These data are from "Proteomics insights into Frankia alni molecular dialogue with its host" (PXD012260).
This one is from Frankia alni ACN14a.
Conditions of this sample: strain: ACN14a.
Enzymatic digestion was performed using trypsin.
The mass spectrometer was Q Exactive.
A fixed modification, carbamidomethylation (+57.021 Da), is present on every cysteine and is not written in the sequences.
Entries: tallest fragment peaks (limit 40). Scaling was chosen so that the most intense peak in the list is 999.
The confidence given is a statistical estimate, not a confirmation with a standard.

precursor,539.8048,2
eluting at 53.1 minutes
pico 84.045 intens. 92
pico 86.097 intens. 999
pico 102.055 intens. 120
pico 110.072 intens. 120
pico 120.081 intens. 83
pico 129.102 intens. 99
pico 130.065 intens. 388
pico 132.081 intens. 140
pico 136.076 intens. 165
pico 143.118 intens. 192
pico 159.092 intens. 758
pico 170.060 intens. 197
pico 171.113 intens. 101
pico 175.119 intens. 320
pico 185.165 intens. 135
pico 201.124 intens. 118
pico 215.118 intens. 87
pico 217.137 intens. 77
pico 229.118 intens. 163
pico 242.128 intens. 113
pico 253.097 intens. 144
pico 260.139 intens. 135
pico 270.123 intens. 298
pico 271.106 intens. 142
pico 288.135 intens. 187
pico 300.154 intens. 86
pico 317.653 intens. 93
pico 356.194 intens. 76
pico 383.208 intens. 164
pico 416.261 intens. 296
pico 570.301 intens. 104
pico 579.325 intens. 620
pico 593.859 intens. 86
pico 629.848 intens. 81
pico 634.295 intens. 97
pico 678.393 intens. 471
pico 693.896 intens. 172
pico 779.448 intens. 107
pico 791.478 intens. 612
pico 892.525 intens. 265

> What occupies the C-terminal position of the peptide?
The residue is arginine (R).

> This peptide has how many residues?
Its length is 9 residues.

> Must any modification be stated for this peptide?
No, none to report.

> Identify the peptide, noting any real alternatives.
{"WTLVYGALR": "99%"}

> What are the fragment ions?
imm(L/I) (86.10) | imm(Y) (136.08) | imm(W) (159.09) | y1+ (175.12) | a2+ (260.14) | b2-H2O+ (270.12) | b2+ (288.14) | b3-H2O+ (383.21) | y4+ (416.26) | y5+ (579.33) | y6+ (678.39) | y7+ (791.48) | y8+ (892.53)

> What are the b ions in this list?
b2.